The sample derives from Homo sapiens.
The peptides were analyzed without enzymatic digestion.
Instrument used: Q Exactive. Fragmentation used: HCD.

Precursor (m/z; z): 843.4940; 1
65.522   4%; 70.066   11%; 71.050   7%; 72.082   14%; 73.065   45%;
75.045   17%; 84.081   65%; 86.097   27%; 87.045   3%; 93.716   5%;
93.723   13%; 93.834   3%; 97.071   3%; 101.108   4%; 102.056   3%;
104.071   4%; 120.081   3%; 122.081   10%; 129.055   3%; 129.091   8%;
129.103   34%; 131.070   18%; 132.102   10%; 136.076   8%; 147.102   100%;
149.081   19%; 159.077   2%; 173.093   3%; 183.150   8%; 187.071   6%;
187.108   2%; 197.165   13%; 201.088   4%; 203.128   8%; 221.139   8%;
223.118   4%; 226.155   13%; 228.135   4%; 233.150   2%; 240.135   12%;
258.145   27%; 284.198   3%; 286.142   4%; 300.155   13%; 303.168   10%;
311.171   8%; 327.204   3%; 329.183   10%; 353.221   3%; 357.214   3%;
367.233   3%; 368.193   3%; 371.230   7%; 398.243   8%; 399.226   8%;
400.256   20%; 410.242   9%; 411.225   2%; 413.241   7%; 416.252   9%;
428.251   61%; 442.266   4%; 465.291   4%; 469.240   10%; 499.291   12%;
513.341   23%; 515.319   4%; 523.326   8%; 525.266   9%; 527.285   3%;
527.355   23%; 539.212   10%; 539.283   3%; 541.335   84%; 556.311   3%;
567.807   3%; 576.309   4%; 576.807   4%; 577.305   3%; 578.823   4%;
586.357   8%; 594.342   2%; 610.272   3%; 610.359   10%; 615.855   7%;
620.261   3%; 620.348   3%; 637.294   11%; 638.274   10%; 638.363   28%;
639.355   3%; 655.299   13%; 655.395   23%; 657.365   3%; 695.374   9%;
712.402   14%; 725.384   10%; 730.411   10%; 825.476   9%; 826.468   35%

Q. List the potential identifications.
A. {"KEAVLNGL": 0.99}

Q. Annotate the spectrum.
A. 72.082 is V immonium | 84.081 is K-17 immonium | 86.097 is L/I immonium | 101.108 is a1 | 102.056 is E immonium | 132.102 is y1 | 258.145 is b2 | 284.198 is AVL internal | 300.155 is EAV internal | 303.168 is y3 | 327.204 is VLN internal | 329.183 is b3 | 398.243 is y4-18 | 399.226 is y4-17 | 400.256 is a4 | 410.242 is b4-18 | 411.225 is b4-17 | 413.241 is EAVL internal | 416.252 is y4 | 428.251 is b4 | 513.341 is a5 | 515.319 is y5 | 523.326 is b5-18 | 541.335 is b5 | 586.357 is y6 | 695.374 is b7-17 | 712.402 is b7 | 825.476 is prec-18 | 826.468 is prec-17

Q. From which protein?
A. ATP synthase F(0) complex subunit g, mitochondrial (ATP5MG, O75964), residues 71 to 78.

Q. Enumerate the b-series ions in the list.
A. b2, b3, b4, b5 and b7.